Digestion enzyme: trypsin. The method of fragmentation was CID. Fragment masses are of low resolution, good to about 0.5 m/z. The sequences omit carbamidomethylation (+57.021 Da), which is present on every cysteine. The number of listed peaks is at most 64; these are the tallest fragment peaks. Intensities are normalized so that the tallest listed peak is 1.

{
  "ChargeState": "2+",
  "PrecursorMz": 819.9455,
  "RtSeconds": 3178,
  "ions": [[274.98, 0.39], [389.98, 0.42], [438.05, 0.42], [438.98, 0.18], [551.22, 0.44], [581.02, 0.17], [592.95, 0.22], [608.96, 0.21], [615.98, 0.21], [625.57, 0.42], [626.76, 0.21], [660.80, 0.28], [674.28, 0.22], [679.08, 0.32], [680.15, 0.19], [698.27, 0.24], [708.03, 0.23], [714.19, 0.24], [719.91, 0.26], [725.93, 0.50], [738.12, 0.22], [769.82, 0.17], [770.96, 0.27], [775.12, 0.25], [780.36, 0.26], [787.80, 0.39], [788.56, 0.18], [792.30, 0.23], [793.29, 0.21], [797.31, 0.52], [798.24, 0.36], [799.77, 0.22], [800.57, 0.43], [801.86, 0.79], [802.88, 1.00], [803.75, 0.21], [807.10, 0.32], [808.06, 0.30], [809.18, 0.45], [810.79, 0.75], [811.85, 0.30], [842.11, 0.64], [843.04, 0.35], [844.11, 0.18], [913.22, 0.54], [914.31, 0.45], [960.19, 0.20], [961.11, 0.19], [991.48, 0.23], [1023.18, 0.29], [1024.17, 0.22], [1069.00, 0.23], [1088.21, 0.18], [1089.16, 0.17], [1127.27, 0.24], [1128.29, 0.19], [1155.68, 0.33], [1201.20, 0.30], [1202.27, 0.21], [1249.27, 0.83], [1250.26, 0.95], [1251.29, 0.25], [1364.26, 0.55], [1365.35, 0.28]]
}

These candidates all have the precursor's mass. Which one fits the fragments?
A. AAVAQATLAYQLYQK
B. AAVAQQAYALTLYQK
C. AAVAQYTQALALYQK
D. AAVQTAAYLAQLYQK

A; AAVAQATLAYQLYQK.

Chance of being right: 0.99
Assignments:
precursor-H2O(2+)	810.79
y6	842.11
y7	913.22
b9	797.31
y4	551.22
y3	438.05
y2	274.98
y6 M+1	843.04
y5	679.08
y9	1127.27
b8-H2O	708.03
b10	960.19
y5 M+1	680.15
y9 M+1	1128.29
b11	1088.21